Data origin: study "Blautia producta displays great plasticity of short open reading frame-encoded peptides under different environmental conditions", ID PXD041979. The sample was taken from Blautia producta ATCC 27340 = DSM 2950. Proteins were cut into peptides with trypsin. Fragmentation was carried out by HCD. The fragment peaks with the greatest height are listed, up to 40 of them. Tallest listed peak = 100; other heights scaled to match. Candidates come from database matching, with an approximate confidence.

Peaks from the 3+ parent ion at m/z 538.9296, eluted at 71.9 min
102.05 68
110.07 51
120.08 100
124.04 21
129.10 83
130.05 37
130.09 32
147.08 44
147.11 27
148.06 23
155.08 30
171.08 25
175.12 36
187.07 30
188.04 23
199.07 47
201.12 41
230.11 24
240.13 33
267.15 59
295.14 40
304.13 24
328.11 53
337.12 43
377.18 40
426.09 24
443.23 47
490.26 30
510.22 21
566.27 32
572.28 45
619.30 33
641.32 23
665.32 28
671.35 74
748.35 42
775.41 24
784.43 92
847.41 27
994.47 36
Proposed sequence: EGVPTHFVEELSDR (prob. 0.99)
Mods: none; Elemental formula: C70H107N19O25; Calculated monoisotopic mass: 1613.7686 Da; Matched intensity: 34%; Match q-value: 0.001; Precursor neutral mass: 1613.767 Da; Order not shown by the fragments: E1-G2, P4-T5, S12-D13
Assigned peaks: y(1) at 175.12; y(3) at 377.18; y(4) at 490.26; y(5) at 619.30; y(6) at 748.35; y(7) at 847.41; y(8) at 994.47; y(9)²⁺ at 566.27; y(11)²⁺ at 665.32; b(2) at 187.07; a(1) at 102.05; immonium H at 110.07; immonium F at 120.08